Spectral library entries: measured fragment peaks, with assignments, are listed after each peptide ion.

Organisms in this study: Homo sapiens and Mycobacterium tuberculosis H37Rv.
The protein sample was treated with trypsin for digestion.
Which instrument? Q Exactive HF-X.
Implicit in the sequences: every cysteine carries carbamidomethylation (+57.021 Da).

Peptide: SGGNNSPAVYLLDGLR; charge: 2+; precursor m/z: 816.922
120.081, Intensität 100
143.118, Intensität 75
1116.639, Intensität 49 y10
231.112, Intensität 47
249.123, Intensität 30
104.053, Intensität 27
373.150, Intensität 25
129.102, Intensität 24
171.113, Intensität 21
175.119, Intensität 20 y1
849.482, Intensität 18 y7
362.101, Intensität 17
345.224, Intensität 16 y3
259.107, Intensität 15
221.128, Intensität 12
110.072, Intensität 12
102.055, Intensität 11
130.086, Intensität 11
147.112, Intensität 10
186.092, Intensität 9
1203.672, Intensität 8 y11
948.549, Intensität 8 y8
158.092, Intensität 8 y1-NH3
235.108, Intensität 7
173.092, Intensität 7
247.075, Intensität 7
378.129, Intensität 7
686.419, Intensität 7 y6
500.174, Intensität 6 b6-NH3
648.330, Intensität 6
219.113, Intensität 6
460.251, Intensität 6 y4
332.229, Intensität 6
141.066, Intensität 6
202.082, Intensität 6 b3
203.120, Intensität 6
219.080, Intensität 6
573.335, Intensität 6 y5
465.136, Intensität 6
201.069, Intensität 6
174.058, Intensität 5
201.087, Intensität 5
263.102, Intensität 5
449.167, Intensität 5
155.118, Intensität 5
334.139, Intensität 5
444.188, Intensität 5
481.177, Intensität 5
413.141, Intensität 5 b5-NH3
169.061, Intensität 4
1019.591, Intensität 4 y9
191.118, Intensität 4
482.164, Intensität 4
231.061, Intensität 4
186.124, Intensität 4
101.071, Intensität 4
290.150, Intensität 4
432.257, Intensität 4
298.103, Intensität 4
328.129, Intensität 4
213.087, Intensität 4
455.151, Intensität 4
136.075, Intensität 3 imm Y
145.061, Intensität 3 b2
ID confidence: very strong

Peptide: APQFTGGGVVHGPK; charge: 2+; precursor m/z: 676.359
908.494, Intensität 100 y10
1055.563, Intensität 92 y11
807.447, Intensität 72 y9
101.071, Intensität 70 imm Q
226.119, Intensität 59 int PQ
640.839, Intensität 42 y13^2
301.187, Intensität 35 y3
141.102, Intensität 33 a2
438.246, Intensität 32 y4
1183.626, Intensität 26 y12
1166.594, Intensität 26 y12-NH3
750.430, Intensität 24 y8
169.097, Intensität 24 b2
297.155, Intensität 22 b3
583.309, Intensität 19 y12-H2O^2
129.102, Intensität 15 y1-H2O
136.076, Intensität 12
110.072, Intensität 12 imm H
416.228, Intensität 12 a4
1037.542, Intensität 12
175.119, Intensität 12
244.165, Intensität 12 y2
279.145, Intensität 11 b3-H2O
373.186, Intensität 11 int PQF
473.251, Intensität 11
198.124, Intensität 11 int PQ-CO
631.835, Intensität 10 y13-H2O^2
115.087, Intensität 10
444.225, Intensität 10 b4
537.315, Intensität 10 y5
624.281, Intensität 9
564.290, Intensität 9
812.408, Intensität 8
216.098, Intensität 8 int TGG
755.378, Intensität 8
507.267, Intensität 8
693.404, Intensität 7 y7
420.235, Intensität 7 y4-H2O
890.489, Intensität 7 y10-H2O
517.280, Intensität 7
528.286, Intensität 6 y11^2
130.065, Intensität 6
592.315, Intensität 6 y12^2
248.139, Intensität 6 int QF-CO
276.134, Intensität 6 int QF
338.183, Intensität 6
474.234, Intensität 6 int PQFT
711.354, Intensität 6
582.254, Intensität 6
665.337, Intensität 6
1051.431, Intensität 5
540.179, Intensität 5
465.170, Intensität 5
129.423, Intensität 5
623.322, Intensität 5
454.750, Intensität 5 y10^2
456.223, Intensität 5
457.205, Intensität 5
597.308, Intensität 5
195.089, Intensität 5 int HG
130.086, Intensität 5 y1-NH3
169.134, Intensität 5
546.267, Intensität 5 b12-NH3^2
334.411, Intensität 5
ID confidence: very strong

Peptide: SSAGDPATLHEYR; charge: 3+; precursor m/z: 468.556
666.322, Intensität 100
503.258, Intensität 77
171.113, Intensität 73
765.390, Intensität 72
143.118, Intensität 71
493.757, Intensität 30 y8^2
235.144, Intensität 21
175.119, Intensität 21 y1
136.076, Intensität 20 imm Y
147.077, Intensität 19 a2
270.181, Intensität 18
818.416, Intensität 14 y6
604.284, Intensität 14 y4
175.072, Intensität 10 b2
889.452, Intensität 9 y7
129.066, Intensität 9
338.183, Intensität 8 y2
157.061, Intensität 8 b2-H2O
102.055, Intensität 8 imm E
225.160, Intensität 8
986.507, Intensität 8 y8
446.236, Intensität 7
263.139, Intensität 7
717.370, Intensität 7 y5
131.082, Intensität 6
228.098, Intensität 5 b3-H2O
169.097, Intensität 5
484.751, Intensität 5 y8-H2O^2
110.072, Intensität 5 imm H
375.200, Intensität 4
409.713, Intensität 4 y6^2
159.113, Intensität 4
579.784, Intensität 4 y10^2
141.102, Intensität 4
230.114, Intensität 4
171.150, Intensität 4
244.093, Intensität 4 int AGD
270.145, Intensität 3 int PAT
159.077, Intensität 3
129.102, Intensität 3
239.114, Intensität 3
302.646, Intensität 3 y4^2
486.233, Intensität 3
115.087, Intensität 3
749.363, Intensität 3
292.130, Intensität 2
333.664, Intensität 2
635.316, Intensität 2
133.061, Intensität 2
445.232, Intensität 2 y7^2
341.147, Intensität 2 int AGDP
358.173, Intensität 2
762.340, Intensität 2
551.773, Intensität 2
112.087, Intensität 2 imm R-NH3
207.113, Intensität 2
158.093, Intensität 2 y1-NH3
320.160, Intensität 2
252.134, Intensität 2 int PAT-H2O
201.087, Intensität 2
708.380, Intensität 2
187.108, Intensität 2
270.108, Intensität 2 int GDP
287.136, Intensität 2
ID confidence: very strong

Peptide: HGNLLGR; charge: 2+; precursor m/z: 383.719
110.072, Intensität 100 imm H
629.373, Intensität 63 y6
195.088, Intensität 17 b2
175.119, Intensität 15 y1
572.351, Intensität 14 y5
554.304, Intensität 10
239.971, Intensität 9
185.165, Intensität 8
136.076, Intensität 6
285.155, Intensität 6 int GNL
345.225, Intensität 6 y3
374.715, Intensität 5 p-H2O^2
102.092, Intensität 5
422.214, Intensität 5 b4
302.197, Intensität 5
158.092, Intensität 5 y1-NH3
232.140, Intensität 5 y2
167.093, Intensität 5 a2
653.372, Intensität 5
138.066, Intensität 4
120.081, Intensität 4
291.120, Intensität 4 b3-H2O
517.311, Intensität 4
130.086, Intensität 4
458.310, Intensität 4 y4
147.113, Intensität 3
535.301, Intensität 3 b5
309.131, Intensität 3 b3
257.982, Intensität 3
122.072, Intensität 3
629.315, Intensität 3
555.325, Intensität 3 y5-NH3
612.349, Intensität 3 y6-NH3
401.231, Intensität 3
553.297, Intensität 3
194.104, Intensität 3
113.758, Intensität 3
112.087, Intensität 3 imm R-NH3
215.114, Intensität 3 y2-NH3
419.208, Intensität 2
375.205, Intensität 2 p-NH3^2
303.423, Intensität 2
129.103, Intensität 2
116.071, Intensität 2
228.271, Intensität 2
183.150, Intensität 2
559.293, Intensität 2
150.066, Intensität 2
254.162, Intensität 2
290.670, Intensität 2
123.117, Intensität 2
608.393, Intensität 2
620.932, Intensität 2
102.056, Intensität 2
366.195, Intensität 2
766.881, Intensität 2
476.370, Intensität 2
115.087, Intensität 2
290.145, Intensität 2
146.060, Intensität 2
355.210, Intensität 2
185.566, Intensität 2
118.822, Intensität 2
278.636, Intensität 2
ID confidence: very strong

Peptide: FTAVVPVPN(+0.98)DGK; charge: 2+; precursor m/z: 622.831
531.241, Intensität 100 y5
727.361, Intensität 34 y7
302.150, Intensität 26 b3-H2O
231.113, Intensität 21 b2-H2O
120.081, Intensität 20 imm F
419.229, Intensität 19 b4
391.235, Intensität 17 a4
320.161, Intensität 16 b3
173.129, Intensität 14
826.430, Intensität 12 y8
513.232, Intensität 12 y5-H2O
129.102, Intensität 12 y1-H2O
328.114, Intensität 11 int PN(+0.98)D
136.076, Intensität 10
230.078, Intensität 9
221.129, Intensität 9 a2
176.107, Intensität 9
147.113, Intensität 9 y1
175.119, Intensität 8
319.161, Intensität 8 y3
214.118, Intensität 8
110.072, Intensität 8
102.055, Intensität 8
133.061, Intensität 8
204.134, Intensität 7 y2
197.128, Intensität 7 int VP
1113.806, Intensität 7
773.415, Intensität 7
531.284, Intensität 7
249.124, Intensität 7 b2
902.457, Intensität 6
272.160, Intensität 6 int TAV
143.118, Intensität 6 int AV-CO
271.140, Intensität 6
1015.554, Intensität 6
201.124, Intensität 5
343.161, Intensität 5
253.119, Intensität 5
130.066, Intensität 5
244.166, Intensität 5
171.113, Intensität 5 int AV
627.800, Intensität 5
996.538, Intensität 5 y10
113.765, Intensität 5
403.149, Intensität 5
159.091, Intensität 5
330.184, Intensität 5
137.872, Intensität 5
187.108, Intensität 5 y2-NH3
507.164, Intensität 4
150.473, Intensität 4
568.585, Intensität 4
100.774, Intensität 4
169.965, Intensität 4
364.184, Intensität 4 y7^2
157.134, Intensität 4
307.570, Intensität 4
327.008, Intensität 4
124.750, Intensität 4
685.886, Intensität 4
229.709, Intensität 4
342.790, Intensität 4
156.403, Intensität 4
371.232, Intensität 4 int TAVV
ID confidence: very strong